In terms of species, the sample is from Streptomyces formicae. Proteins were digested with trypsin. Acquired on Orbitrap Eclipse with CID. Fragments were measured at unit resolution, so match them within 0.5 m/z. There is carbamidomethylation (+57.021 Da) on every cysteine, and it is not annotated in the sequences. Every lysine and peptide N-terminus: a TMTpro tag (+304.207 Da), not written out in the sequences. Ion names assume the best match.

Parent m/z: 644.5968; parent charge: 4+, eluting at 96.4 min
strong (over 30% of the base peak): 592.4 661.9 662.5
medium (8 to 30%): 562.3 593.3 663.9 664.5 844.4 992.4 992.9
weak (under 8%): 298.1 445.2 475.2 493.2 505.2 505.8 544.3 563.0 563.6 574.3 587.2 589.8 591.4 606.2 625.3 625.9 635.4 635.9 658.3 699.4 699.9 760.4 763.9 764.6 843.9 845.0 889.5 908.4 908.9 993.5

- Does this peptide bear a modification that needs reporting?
  No, none.

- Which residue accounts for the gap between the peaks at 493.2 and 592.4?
  That is a gap of 99.2, so it matches valine (V) (residue mass 99.1).

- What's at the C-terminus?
  R, that is, arginine.

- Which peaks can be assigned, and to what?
  662.5 y17+++, 592.4 b3, 992.9 y17++, 593.3 b3 13C, 663.9 y11++, 844.4 y14++, 562.3 y9++, 699.4 y12++, 763.9 y13++, 493.2 b2, 889.5 b6, 760.4 b5, 635.4 y10++, 475.2 b2-H2O, 908.4 y15++, 574.3 b3-H2O

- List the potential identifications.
  STVPAECEAGFLINLHPFLR (near certain, 99%)